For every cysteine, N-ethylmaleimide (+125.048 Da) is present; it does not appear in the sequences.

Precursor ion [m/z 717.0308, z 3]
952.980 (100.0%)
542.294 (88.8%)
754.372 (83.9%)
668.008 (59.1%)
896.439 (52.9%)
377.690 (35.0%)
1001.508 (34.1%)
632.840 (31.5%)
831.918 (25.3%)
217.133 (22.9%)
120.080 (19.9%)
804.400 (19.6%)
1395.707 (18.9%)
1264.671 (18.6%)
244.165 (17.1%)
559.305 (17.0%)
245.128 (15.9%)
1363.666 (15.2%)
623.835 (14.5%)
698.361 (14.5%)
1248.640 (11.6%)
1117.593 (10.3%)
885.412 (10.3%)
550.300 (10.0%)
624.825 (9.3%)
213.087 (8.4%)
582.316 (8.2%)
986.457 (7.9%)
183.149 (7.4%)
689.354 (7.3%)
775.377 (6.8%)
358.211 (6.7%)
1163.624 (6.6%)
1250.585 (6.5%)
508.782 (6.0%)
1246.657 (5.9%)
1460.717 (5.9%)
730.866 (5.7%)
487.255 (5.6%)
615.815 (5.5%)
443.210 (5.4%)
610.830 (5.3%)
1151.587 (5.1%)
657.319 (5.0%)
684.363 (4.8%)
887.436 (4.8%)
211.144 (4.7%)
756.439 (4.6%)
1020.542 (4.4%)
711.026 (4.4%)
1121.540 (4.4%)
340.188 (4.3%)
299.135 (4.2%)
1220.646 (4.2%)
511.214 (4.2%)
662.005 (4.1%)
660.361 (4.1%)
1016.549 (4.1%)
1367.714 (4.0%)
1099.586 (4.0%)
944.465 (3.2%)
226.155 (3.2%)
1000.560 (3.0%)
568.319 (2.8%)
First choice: FPLEIRPFYTMPDPSNPK
Probability correct: 0.99
Error: -0.4 ppm | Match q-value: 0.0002 | Observed mass: 2148.071 Da | Order not fixed by the main ion series: P7-F8, P14-S15, P17-K18
Marked peaks:
y2 +PK 244.165
y5 +PSN 542.294
y6 +D 657.319
y7 +P 754.372
y7^2+ 377.690
y8 +M 885.412
y8^2+ 443.210
y9 +T 986.457
y13^2+ 775.377
y14^2+ +I 831.918
y16^2+ +LE 952.980
y17^2+ +P 1001.508
y17^3+ 668.008
b2 +FP 245.128
b3 +L 358.211
b4 +E 487.255
b6 +IR 756.439
b8 +PF 1000.560
b9 +Y 1163.624
b9^2+ 582.316
b10 +T 1264.671
b10^2+ 632.840
b11 +M 1395.707
b11^2+ 698.361
b13^2+ +PD 804.400
b15^2+ +PS 896.439
y2-H2O 226.155
b10-H2O 1246.657
b10-H2O^2+ 623.835
b11-H2O^2+ 689.354
b15-H2O^2+ 887.436
b16-H2O^2+ 944.465
a2 217.133
a11 1367.714
parent-H2O^3+ 711.026
int PL-CO 183.149
int PL 211.144
int PD 213.087
int PSN 299.135
int PLE 340.188
int PDPSN 511.214
Imm-F 120.080

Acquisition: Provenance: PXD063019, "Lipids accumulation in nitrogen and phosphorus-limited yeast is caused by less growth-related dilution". Organisms in this study: Yarrowia lipolytica and Rhodotorula toruloides. Sample conditions: strain: IFO0880; material: cells; method: label-free data-dependent acquisition, Orbitrap Fusion Lumos. The peptides come from proteins digested with trypsin. The data were collected using HCD fragmentation.